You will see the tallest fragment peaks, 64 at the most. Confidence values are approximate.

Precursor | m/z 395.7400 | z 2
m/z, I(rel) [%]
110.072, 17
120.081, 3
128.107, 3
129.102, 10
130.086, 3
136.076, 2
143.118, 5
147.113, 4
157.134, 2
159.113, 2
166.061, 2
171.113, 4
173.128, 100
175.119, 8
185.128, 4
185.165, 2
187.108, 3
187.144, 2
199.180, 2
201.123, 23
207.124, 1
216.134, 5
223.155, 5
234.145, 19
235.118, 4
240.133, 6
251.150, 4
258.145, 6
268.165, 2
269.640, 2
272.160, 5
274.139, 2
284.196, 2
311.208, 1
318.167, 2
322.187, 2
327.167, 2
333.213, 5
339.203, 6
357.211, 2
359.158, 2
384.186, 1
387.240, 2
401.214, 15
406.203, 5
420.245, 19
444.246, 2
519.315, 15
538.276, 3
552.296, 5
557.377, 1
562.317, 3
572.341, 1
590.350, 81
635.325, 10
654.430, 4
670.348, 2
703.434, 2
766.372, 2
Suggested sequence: SLAVSVSK
Match probability: 0.99
PTMs: none; Theoretical neutral mass: 789.4596 Da; Backbone bonds with an ion: 7 of 7; Measured neutral mass: 789.465 Da
Fragment assignments:
173.128  a2
590.350  y6
201.123  b2
420.245  y4
234.145  y2
519.315  y5
129.102  y1-H2O
240.133  int(AVS-H2O)
258.145  int(AVS)
272.160  b3
333.213  y3
143.118  int(AV-CO)
216.134  y2-H2O
147.113  y1
171.113  int(AV)
185.128  int(LA)
187.108  int(VS)
130.086  y1-NH3
159.113  int(VS-CO)
703.434  y7
357.211  int(AVSV)
274.139  int(SVS)
284.196  int(LAV)
157.134  int(LA-CO)
572.341  y6-H2O

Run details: Species: Homo sapiens. The experiment used HCD for fragmentation.